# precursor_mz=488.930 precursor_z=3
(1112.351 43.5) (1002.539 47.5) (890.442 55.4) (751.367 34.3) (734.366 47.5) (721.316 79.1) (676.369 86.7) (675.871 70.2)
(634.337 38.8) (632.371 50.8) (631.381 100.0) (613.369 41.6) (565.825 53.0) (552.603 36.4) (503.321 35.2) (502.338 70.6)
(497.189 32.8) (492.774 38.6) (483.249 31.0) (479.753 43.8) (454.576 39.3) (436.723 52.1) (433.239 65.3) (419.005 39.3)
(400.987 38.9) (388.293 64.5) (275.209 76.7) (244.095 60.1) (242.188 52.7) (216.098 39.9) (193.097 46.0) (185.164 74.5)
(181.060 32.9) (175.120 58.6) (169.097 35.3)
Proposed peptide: NGYKEEIENLKK
Conf.: 0.99
Modified residues: none; Theoretical neutral mass: 1463.7620 Da; Intensity explained: 42%; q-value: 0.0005; Neutral mass: 1463.768 Da; Order taken from the database: G2-Y3
Annotation:
631.381 → y5
676.369 → y11(2+)+i
721.316 → b6
275.209 → y2
502.338 → y4
675.871 → y11(2+)
388.293 → y3
565.825 → y9(2+)
1002.539 → y8
613.369 → y5-H2O
492.774 → y8-H2O(2+)
483.249 → precursor-NH3(3+)

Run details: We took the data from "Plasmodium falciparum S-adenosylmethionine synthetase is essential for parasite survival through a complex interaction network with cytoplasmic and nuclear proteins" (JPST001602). The sample: organism: Plasmodium falciparum; strain: NF54; extract: streptavidin pull-down of biotinylated proteins; method: nanoLC-MS/MS Orbitrap Exploris 480 DDA positive mode. Protease: trypsin. MS/MS fragmentation: HCD.